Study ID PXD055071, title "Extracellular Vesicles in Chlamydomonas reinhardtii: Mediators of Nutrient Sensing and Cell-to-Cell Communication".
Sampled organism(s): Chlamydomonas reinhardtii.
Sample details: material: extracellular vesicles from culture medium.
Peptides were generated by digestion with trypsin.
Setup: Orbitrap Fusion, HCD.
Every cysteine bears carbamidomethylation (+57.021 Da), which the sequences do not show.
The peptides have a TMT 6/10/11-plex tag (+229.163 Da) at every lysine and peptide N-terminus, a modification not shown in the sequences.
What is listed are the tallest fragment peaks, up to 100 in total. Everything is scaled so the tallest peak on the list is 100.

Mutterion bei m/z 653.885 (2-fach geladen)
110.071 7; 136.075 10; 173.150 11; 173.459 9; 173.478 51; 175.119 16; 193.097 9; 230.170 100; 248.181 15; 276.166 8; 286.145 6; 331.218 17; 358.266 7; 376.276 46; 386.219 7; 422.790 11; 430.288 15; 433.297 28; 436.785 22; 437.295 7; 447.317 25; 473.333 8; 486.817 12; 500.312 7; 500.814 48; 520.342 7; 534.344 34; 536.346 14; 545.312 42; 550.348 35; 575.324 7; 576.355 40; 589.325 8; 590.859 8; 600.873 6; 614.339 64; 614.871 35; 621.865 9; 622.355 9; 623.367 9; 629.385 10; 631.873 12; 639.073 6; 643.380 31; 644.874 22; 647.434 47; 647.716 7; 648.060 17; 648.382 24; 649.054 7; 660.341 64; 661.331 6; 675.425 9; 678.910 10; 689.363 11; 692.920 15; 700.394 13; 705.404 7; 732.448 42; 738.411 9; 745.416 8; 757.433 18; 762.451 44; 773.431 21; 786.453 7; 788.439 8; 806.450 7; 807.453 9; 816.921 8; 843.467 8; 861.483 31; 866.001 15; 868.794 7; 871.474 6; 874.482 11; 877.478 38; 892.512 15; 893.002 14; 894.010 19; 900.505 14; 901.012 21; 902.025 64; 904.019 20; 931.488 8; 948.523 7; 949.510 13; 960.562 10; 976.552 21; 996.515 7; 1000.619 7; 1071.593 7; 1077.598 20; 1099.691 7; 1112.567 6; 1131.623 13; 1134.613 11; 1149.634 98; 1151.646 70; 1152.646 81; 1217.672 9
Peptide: TVDDITGK
Assignment confidence: confident, 99%
Modifications: only the fixed ones
Chemical formula: C51[13C]8H101N11[15N]2O19
Intensity explained: 28%
Protein match: T-complex protein 1 subunit alpha (CHLRE_10g439100v5, A8IIP9)
Taxon: Chlamydomonas reinhardtii
Fragment assignments:
230.170 cleaved tag
331.218 b1+
358.266 y1-H2O+
376.276 y1+
430.288 b2+
433.297 y2+
534.344 y3+
545.312 b3+
644.874 parent-H2O++
647.434 y4+
660.341 b4+
762.451 y5+
773.431 b5+
874.482 b6+
877.478 y6+
931.488 b7+
976.552 y7+
Looks chimeric with: KGVEQVEGVEAK, charge 3, m/z 654.06; its peaks: y3+ 576.355, y4+ 675.425, y5+ 732.448, y6+ 861.483, y7+ 960.562, b5+ 1000.619, b6+ 1099.691